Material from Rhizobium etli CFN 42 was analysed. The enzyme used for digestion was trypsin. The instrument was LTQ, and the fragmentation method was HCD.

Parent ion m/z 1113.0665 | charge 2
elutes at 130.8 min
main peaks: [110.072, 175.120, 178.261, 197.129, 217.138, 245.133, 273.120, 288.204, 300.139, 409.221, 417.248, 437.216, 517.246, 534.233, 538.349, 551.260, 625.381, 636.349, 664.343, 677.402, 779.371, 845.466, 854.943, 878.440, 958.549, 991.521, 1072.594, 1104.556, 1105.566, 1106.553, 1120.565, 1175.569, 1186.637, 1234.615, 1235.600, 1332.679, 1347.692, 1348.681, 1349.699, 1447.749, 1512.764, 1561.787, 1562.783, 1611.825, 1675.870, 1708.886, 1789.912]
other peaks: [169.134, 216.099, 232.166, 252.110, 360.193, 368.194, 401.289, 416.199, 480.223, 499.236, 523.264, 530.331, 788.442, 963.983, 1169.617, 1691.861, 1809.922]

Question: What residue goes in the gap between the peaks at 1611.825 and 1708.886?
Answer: Gap of 97.061 observed, consistent with residue mass 97.053 for proline (P).

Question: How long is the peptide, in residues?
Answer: Residues: 19.

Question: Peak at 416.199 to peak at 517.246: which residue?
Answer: The residue mass of threonine (T) is 101.048, which matches the gap of 101.047.

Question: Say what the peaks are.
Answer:
175.120: y1 +R
288.204: y2 +L
401.289: y3 +L
538.349: y4 +H
625.381: y5 +S
788.442: y6 +Y
845.466: y7 +G
958.549: y8 +I
1072.594: y9 +N
1186.637: y10 +N
1349.699: y11 +Y
1512.764: y12 +Y
1611.825: y13 +V
1708.886: y14 +P
854.943: y14^2+
1809.922: y15 +T
245.133: b2 +MI
416.199: b4 +GN
517.246: b5 +T
1169.617: y10-17
1332.679: y11-17
1691.861: y14-17
499.236: b5-18
217.138: a2
1104.556: precursor-17^2+
169.134: internal PV-28
197.129: internal PV
216.099: internal NT
273.120: internal GNT
360.193: internal PVY
110.072: immonium H

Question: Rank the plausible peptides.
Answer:
1. MIGNTPVYYNNIGYSHLLR | near certain

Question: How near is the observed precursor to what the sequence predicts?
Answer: The computed m/z is 1113.0622; the error is therefore +3.8 ppm.

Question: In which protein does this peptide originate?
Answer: Hypothetical conserved protein (RHE_PE00318, Q2K0V6), residues 115 to 133.